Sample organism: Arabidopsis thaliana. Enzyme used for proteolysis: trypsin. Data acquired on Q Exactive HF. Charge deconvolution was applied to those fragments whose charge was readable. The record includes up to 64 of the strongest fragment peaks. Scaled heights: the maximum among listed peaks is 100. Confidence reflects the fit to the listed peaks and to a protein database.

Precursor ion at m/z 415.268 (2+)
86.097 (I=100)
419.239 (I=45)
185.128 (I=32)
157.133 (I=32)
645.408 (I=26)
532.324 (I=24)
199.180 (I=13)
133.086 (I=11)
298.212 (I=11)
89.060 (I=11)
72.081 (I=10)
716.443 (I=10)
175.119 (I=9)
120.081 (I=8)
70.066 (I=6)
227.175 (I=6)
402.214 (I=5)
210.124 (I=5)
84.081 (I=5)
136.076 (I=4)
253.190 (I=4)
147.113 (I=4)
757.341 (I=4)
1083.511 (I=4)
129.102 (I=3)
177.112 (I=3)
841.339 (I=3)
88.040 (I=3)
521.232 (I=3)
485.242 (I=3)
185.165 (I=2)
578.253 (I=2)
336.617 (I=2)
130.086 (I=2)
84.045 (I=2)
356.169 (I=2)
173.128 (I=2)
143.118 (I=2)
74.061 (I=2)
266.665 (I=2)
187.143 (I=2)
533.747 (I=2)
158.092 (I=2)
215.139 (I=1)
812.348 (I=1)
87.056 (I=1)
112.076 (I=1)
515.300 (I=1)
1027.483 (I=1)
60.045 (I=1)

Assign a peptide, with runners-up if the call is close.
{"LAILPFR": "very strong"}

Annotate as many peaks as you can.
immonium P (70.066) | immonium L/I (86.097) | immonium F (120.081) | a2 (157.133) | y1-NH3 (158.092) | y1 (175.119) | b2 (185.128) | internal-IL-CO (199.180) | internal-IL (227.175) | y4++ (266.665) | b3 (298.212) | y3-NH3 (402.214) | y3 (419.239) | y4-NH3 (515.300) | y4 (532.324) | y5 (645.408) | y6 (716.443)

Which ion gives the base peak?
That peak, m/z 86.097, is immonium L/I: the immonium ion of leucine or isoleucine.